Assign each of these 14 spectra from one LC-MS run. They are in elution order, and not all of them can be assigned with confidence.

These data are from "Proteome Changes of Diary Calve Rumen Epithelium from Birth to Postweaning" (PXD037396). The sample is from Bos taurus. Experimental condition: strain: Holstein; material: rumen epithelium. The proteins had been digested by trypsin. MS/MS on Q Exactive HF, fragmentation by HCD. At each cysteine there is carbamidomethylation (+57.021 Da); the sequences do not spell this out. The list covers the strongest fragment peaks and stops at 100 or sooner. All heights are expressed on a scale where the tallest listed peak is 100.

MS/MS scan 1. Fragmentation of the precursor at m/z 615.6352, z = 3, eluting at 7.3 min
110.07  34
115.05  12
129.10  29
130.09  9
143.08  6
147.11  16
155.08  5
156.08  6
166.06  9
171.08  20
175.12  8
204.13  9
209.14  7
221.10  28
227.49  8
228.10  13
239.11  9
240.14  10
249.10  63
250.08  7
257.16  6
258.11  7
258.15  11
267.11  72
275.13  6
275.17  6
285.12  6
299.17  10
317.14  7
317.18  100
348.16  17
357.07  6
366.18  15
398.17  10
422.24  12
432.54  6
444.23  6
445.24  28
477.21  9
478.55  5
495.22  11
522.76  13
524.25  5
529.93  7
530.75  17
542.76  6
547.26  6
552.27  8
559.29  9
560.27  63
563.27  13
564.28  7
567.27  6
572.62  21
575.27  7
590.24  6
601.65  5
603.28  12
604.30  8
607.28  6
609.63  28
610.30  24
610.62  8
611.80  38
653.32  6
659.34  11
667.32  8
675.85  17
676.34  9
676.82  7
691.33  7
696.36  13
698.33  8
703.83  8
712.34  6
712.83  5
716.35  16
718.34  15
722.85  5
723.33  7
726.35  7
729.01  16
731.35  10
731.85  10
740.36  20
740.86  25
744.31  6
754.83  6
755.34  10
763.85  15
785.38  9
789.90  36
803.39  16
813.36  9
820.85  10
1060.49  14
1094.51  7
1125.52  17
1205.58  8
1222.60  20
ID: no peptide assigned

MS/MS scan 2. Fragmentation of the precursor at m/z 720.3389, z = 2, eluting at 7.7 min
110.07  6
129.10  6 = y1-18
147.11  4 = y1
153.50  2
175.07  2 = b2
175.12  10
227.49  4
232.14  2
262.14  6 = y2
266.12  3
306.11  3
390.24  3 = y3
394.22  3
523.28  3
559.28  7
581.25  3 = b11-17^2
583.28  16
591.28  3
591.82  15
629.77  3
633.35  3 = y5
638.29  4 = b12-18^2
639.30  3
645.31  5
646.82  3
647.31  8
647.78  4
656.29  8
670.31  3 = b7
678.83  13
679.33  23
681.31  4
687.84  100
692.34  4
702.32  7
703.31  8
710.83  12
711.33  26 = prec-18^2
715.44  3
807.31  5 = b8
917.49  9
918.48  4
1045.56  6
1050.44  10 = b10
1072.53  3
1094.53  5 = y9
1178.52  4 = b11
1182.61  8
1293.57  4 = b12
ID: SSGNPLNDKDKDK, carrying a sodium ion in place of a proton (+21.982 Da) at an undetermined site
Reliability: fairly high
Taxon: Bos taurus

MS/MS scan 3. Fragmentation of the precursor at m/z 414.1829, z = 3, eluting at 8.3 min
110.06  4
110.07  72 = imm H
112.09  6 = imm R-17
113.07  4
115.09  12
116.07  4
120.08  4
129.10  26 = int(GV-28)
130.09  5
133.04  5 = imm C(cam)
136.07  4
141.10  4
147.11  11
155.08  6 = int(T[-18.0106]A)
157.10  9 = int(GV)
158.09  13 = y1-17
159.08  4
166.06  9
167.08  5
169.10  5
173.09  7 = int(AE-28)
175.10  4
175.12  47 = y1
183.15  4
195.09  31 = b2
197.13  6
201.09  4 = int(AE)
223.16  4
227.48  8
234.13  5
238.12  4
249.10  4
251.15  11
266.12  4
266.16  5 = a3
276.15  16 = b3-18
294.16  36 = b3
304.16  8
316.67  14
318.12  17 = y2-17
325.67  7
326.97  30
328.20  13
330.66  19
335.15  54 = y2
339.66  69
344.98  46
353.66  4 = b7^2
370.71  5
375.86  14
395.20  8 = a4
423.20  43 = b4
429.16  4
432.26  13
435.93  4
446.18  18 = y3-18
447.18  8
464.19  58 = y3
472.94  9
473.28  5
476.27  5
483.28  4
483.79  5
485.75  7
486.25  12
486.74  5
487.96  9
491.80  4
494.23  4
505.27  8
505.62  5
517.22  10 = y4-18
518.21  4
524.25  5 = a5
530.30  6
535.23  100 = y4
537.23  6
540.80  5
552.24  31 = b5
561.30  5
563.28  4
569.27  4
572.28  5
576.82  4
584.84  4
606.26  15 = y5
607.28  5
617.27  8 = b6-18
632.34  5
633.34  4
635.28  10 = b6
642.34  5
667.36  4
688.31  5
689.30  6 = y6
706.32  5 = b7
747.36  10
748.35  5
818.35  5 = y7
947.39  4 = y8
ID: HGVEET[-18.0106]AAECR
Reliability: fairly high
PTMs: dehydration on T6
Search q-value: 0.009
Taxon: Bos taurus

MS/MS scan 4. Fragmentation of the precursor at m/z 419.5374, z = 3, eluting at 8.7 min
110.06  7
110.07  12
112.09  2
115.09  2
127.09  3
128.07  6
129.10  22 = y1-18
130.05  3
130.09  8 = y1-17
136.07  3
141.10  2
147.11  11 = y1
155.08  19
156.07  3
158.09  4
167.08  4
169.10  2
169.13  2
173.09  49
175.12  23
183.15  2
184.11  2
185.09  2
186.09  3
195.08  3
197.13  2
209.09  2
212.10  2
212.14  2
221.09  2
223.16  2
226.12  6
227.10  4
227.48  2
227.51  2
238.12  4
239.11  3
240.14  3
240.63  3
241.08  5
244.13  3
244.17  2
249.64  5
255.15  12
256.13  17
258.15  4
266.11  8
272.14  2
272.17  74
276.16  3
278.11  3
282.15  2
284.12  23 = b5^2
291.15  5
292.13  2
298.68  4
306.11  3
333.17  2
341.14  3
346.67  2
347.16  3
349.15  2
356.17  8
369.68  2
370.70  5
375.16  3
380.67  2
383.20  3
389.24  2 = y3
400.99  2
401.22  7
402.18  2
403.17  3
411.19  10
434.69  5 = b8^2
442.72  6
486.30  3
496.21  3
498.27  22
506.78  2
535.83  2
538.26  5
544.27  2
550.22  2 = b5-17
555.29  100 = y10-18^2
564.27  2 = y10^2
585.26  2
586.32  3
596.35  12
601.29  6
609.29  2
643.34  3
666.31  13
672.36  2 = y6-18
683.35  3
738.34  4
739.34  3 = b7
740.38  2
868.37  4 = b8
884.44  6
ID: EGEKTTAEEIK with a sodium ion in place of a proton (+21.982 Da); the site is not settled
Reliability: low
Close rivals: EKERFM[+15.9949]SGEK [very low]
The evidence is split between these peptides.

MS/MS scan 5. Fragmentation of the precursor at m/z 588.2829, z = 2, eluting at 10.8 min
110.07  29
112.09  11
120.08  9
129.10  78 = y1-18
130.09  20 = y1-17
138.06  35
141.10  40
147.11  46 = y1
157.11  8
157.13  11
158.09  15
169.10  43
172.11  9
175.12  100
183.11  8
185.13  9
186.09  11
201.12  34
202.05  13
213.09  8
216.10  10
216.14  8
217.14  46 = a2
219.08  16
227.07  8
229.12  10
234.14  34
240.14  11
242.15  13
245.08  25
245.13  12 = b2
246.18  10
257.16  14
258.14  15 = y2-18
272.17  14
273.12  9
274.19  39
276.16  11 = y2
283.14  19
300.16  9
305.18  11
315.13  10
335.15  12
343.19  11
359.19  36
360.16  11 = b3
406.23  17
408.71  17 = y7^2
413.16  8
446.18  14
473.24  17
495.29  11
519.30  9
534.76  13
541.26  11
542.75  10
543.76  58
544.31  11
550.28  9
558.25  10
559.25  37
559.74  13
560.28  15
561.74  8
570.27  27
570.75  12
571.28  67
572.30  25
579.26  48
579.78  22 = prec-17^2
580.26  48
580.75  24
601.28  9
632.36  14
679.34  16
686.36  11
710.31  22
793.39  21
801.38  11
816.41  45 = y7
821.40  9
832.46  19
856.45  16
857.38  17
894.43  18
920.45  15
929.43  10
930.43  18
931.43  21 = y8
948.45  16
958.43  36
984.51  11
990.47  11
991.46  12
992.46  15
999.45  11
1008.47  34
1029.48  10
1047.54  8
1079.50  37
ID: MLDPAEKDEK
Reliability: low

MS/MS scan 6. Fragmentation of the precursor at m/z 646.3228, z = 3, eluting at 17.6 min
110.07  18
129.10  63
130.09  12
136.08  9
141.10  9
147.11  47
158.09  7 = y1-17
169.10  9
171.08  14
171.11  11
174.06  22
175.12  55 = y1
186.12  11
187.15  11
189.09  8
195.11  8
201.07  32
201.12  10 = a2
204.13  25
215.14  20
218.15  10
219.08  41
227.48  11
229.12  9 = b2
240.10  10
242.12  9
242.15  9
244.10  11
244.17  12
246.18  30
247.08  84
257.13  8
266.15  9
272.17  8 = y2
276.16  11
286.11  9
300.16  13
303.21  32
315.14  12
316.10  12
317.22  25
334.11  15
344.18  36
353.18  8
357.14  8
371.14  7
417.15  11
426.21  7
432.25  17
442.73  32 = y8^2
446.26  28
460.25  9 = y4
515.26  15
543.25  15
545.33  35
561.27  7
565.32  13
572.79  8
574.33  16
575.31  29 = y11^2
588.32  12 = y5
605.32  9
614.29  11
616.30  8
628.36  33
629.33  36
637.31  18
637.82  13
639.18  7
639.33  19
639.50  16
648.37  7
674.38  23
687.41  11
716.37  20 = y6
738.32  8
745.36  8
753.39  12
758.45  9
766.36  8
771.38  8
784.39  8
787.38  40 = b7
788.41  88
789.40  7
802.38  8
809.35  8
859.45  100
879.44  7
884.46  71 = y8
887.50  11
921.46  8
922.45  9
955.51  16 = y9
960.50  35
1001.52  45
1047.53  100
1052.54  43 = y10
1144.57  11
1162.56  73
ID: IDKSPDMPPAPAQQSTPR isolated at M+1
Reliability: high
PTMs: none
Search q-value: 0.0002
Taxon: Bos taurus

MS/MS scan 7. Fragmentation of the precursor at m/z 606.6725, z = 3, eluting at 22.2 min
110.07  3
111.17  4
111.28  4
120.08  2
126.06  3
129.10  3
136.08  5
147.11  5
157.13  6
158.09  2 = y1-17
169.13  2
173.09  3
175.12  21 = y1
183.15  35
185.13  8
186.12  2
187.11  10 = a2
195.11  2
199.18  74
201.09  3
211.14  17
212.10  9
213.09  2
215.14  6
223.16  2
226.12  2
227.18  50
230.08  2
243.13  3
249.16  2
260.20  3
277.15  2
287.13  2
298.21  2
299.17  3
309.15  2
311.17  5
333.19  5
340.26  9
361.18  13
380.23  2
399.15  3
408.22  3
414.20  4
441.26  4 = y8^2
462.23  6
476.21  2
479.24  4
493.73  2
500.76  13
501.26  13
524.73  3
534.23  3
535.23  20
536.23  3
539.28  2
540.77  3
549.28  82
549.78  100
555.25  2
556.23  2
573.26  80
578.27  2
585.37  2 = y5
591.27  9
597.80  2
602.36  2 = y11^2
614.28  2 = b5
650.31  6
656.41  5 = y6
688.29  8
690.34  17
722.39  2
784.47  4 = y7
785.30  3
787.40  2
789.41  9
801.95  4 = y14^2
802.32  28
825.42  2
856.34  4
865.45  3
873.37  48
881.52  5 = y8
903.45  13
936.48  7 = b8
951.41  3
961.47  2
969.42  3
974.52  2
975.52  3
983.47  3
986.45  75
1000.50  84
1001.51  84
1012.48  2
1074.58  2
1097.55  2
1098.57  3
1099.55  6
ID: DVNERPPKPQASIPLR isolated at M+1
Reliability: medium

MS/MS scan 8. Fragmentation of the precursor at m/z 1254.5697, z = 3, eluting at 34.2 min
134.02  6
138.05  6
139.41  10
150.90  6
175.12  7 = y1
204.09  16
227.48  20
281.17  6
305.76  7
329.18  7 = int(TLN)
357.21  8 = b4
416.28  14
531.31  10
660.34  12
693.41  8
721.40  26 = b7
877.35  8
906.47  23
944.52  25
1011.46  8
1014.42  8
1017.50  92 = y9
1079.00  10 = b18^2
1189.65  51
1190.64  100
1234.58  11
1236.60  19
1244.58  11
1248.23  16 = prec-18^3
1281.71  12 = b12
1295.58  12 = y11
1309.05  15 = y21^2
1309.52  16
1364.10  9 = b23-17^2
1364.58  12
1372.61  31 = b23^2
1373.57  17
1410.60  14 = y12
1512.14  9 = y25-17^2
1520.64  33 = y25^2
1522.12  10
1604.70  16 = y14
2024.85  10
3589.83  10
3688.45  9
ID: ALATLNHPNIVHYHNCWDGHDYDPEQSLNSSR isolated at M+1
Reliability: fairly high
PTMs: only the fixed ones
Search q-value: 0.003

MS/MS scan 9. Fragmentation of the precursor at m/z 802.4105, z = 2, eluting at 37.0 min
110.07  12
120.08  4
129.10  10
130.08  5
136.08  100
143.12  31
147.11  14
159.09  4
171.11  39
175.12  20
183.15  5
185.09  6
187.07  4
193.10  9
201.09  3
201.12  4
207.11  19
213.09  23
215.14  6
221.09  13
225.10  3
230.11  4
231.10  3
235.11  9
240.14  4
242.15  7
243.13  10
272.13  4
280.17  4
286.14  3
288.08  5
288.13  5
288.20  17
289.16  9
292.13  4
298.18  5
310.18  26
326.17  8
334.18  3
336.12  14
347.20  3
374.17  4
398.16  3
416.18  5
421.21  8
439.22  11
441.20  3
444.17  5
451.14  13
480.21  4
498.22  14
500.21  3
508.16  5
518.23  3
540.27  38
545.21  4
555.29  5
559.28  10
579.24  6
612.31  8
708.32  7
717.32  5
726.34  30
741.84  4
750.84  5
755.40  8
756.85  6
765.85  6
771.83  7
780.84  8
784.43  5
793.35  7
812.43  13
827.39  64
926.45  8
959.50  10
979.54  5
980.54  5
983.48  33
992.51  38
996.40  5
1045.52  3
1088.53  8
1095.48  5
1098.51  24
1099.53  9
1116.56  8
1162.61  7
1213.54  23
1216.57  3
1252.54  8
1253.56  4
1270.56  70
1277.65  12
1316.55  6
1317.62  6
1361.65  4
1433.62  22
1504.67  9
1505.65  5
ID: not identified

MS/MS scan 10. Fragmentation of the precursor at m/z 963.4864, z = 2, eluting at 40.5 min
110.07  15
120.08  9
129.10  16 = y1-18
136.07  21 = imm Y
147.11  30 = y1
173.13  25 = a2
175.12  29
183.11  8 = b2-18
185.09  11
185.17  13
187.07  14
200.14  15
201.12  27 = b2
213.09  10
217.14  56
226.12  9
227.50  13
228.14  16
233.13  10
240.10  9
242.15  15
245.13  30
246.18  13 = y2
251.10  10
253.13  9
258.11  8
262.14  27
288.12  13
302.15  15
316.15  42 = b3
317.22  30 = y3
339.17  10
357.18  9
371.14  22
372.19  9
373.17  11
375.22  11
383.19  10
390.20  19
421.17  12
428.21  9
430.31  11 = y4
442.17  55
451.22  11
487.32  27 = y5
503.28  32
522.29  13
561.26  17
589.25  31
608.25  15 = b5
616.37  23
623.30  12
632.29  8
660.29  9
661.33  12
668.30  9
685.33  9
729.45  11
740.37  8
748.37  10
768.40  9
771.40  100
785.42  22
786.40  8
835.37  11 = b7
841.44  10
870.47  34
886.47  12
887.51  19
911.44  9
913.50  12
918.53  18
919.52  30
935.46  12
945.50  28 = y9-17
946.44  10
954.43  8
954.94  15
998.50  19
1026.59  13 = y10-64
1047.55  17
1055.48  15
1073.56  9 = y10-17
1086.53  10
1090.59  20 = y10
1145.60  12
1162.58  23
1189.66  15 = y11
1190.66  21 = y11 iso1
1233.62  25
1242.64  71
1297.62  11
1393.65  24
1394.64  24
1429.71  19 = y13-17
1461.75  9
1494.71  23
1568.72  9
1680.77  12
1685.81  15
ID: SLDYEQVQSM[+15.9949]QLGIAVK isolated at M+1
Reliability: high
PTMs: oxidation on M10
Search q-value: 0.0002
Taxon: Bos taurus

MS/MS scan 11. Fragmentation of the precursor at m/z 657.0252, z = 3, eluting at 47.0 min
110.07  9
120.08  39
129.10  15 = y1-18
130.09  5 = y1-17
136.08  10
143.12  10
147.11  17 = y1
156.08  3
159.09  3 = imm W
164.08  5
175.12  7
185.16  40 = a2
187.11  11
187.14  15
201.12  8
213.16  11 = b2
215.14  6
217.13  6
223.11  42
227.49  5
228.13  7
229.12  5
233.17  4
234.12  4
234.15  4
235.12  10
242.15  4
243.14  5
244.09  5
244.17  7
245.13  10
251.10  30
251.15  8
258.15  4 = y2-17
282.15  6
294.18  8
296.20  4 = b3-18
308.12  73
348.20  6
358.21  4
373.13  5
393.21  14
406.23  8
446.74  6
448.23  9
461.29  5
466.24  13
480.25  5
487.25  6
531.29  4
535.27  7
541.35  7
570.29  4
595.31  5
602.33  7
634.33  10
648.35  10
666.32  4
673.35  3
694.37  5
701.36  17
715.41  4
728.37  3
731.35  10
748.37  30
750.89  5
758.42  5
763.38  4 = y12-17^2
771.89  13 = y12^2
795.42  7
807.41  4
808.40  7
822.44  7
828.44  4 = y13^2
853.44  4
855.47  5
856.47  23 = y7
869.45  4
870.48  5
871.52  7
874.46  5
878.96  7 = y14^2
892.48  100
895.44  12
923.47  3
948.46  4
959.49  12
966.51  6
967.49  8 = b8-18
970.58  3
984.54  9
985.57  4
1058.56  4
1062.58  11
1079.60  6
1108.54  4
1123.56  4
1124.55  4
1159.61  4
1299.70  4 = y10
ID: LVTIN[+0.9840]QEWKPIEELQK
Reliability: medium
Close rivals: LVTINQ[+0.9840]EWKPIEELQK [very low]
These differ only in where the modification sits.
Taxon: Bos taurus

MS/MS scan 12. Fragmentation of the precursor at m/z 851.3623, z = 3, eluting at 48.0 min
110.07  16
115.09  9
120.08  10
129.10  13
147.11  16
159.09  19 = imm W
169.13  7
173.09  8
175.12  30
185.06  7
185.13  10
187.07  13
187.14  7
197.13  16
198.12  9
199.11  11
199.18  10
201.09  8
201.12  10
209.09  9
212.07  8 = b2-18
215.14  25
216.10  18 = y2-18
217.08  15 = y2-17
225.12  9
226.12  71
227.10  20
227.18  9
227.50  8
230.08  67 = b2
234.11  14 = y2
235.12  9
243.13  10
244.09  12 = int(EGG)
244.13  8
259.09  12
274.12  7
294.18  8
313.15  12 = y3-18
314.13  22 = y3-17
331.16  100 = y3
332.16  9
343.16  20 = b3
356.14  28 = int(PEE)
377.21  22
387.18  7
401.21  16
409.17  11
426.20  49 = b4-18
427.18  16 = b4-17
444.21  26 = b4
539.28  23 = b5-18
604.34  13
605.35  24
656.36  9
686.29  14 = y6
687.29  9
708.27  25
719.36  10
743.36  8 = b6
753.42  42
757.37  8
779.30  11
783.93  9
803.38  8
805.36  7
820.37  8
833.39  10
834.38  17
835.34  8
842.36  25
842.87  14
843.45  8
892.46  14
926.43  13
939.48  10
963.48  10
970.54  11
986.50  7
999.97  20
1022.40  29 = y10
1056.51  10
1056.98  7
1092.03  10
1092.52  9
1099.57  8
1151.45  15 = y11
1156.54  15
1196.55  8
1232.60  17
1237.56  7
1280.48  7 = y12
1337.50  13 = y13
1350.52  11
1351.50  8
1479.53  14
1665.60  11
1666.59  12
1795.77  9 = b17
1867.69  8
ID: DNLTLWTADNAGEEGGEAPEEPQS + a sodium ion in place of a proton (+21.982 Da) (site open)
Reliability: fairly high
Taxon: Bos taurus

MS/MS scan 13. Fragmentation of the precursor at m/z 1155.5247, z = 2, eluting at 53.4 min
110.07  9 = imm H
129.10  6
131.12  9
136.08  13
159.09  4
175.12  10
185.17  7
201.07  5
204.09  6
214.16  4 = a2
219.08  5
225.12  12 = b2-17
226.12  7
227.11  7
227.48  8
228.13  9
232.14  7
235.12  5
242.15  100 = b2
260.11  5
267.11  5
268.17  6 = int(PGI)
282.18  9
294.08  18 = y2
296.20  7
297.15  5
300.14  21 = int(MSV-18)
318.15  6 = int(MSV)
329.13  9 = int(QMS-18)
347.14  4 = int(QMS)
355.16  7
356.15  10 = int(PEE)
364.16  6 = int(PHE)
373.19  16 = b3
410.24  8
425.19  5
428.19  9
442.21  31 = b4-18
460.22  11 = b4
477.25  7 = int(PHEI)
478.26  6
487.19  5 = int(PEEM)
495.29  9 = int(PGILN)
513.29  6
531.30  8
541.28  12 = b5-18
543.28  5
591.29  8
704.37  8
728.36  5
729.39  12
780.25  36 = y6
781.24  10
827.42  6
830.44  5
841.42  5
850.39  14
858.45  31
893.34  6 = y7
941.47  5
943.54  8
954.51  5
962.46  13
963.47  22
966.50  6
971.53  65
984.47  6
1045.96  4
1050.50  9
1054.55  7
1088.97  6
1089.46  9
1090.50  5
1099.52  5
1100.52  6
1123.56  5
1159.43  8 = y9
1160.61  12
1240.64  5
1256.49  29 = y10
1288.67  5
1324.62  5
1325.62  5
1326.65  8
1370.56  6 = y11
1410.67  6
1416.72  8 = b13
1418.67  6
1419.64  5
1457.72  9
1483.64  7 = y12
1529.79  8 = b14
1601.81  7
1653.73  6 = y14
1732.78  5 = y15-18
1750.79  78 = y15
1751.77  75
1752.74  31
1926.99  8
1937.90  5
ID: LQMSVPGILNPHEIPEEMCD isolated at M+1
Reliability: medium
Close rivals: LQMSVPGILN[+0.9840]PHEIPEEMCD [very low]
Taxon: Bos taurus

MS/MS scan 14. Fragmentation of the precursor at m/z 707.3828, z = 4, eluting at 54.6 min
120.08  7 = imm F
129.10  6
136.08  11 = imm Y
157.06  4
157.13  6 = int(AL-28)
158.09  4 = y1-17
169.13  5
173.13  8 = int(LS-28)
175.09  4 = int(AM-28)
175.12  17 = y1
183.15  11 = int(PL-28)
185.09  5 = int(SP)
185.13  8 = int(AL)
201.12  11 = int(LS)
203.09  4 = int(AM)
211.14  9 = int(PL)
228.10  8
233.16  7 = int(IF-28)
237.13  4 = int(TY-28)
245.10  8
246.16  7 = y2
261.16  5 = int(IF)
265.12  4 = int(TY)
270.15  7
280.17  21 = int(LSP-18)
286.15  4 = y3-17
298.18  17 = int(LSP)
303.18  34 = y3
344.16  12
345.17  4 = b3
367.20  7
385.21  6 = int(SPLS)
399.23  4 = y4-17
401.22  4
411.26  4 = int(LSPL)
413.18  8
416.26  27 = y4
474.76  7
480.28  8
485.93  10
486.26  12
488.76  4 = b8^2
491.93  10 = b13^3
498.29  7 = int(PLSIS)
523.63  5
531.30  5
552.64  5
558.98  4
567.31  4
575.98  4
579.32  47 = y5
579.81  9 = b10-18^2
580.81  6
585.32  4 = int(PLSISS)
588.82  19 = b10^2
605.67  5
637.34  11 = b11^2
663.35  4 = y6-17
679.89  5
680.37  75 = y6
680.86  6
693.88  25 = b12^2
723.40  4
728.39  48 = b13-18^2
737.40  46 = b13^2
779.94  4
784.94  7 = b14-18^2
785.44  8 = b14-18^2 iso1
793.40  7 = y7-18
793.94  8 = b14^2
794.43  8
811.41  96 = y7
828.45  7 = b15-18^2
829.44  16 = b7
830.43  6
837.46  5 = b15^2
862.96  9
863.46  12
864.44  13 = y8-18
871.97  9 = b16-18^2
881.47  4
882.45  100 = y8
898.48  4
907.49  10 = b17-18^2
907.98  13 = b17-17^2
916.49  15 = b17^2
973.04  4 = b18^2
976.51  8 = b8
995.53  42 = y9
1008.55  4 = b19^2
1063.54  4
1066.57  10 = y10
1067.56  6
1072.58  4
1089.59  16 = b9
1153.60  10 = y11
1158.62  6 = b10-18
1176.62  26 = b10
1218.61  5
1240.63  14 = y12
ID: KSEKENIFLSPLSISSALAMTYLGAR
Reliability: medium